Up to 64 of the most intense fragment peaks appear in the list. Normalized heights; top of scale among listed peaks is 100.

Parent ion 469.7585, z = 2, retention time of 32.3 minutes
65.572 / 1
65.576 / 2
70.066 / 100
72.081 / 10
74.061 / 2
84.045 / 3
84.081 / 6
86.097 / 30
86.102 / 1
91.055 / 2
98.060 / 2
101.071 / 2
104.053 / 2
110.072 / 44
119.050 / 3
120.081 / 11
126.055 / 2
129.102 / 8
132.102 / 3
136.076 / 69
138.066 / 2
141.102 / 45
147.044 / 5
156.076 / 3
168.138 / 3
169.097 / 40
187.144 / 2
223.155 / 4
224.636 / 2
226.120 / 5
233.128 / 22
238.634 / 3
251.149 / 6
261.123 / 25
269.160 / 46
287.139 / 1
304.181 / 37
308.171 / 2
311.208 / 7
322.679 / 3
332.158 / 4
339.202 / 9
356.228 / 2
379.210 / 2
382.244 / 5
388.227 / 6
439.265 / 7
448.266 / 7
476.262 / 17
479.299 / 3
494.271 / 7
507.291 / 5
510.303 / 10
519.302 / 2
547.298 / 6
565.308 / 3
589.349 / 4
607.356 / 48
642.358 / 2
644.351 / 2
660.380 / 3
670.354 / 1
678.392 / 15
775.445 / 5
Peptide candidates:
#1 YPAPAGLHI - near certain
Modified residues: none
Chemical formula: C45H67N11O11
Theoretical neutral mass: 937.5022 Da
Share of listed intensity explained: 82%
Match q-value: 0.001
From protein: FERM and PDZ domain-containing protein 2 (FRMPD2, Q68DX3)
Neutral mass: 937.502 Da
Order taken from the database: none
Interpreted peaks: immonium P at 70.066, immonium Y at 136.076, y6 at 607.356, y2 at 269.160, internal PA-CO at 141.102, immonium H at 110.072, internal PA at 169.097, y6²⁺ at 304.181, immonium L/I at 86.097, b2 at 261.123, a2 at 233.128, internal PAGLH at 476.262, y7 at 678.392, y5 at 510.303, internal PAGL at 339.202, y4 at 439.265, y2-H2O at 251.149, y8²⁺ at 388.227, internal PAPAGL at 507.291, y3 at 382.244, y8 at 775.445, internal PAG at 226.120, b3 at 332.158, y1 at 132.102, internal GLH at 308.171, internal AGLH at 379.210, a7 at 642.358, b7 at 670.354

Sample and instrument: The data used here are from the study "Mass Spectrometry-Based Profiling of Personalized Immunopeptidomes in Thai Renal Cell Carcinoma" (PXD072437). The sample originates from Homo sapiens. Immunopeptidomes of renal cell carcinoma tumours from 13 patients were profiled to find tumour-specific HLA class I ligands and neoantigens. Patient exome sequencing gave personalised protein databases. Peptides were identified by database search and de novo sequencing, and each tumour's peptides were fractionated and run as a fraction series. Tissue pulverised and lysed; HLA class I complexes immunopurified with W6/32 antibody on Protein G; peptides eluted in 10% acetic acid; offline RP-HPLC into 11 pooled fractions; nano LC-MS/MS on Q Exactive, label-free. Sample conditions: material: kidney tumour tissue; clinical group: renal cell carcinoma; extract: HLA class I immunopeptides (W6/32 immunoprecipitation); fraction: 4. A protease was not used on the sample before the peptides were measured. What were the spectra measured on? Q Exactive HF.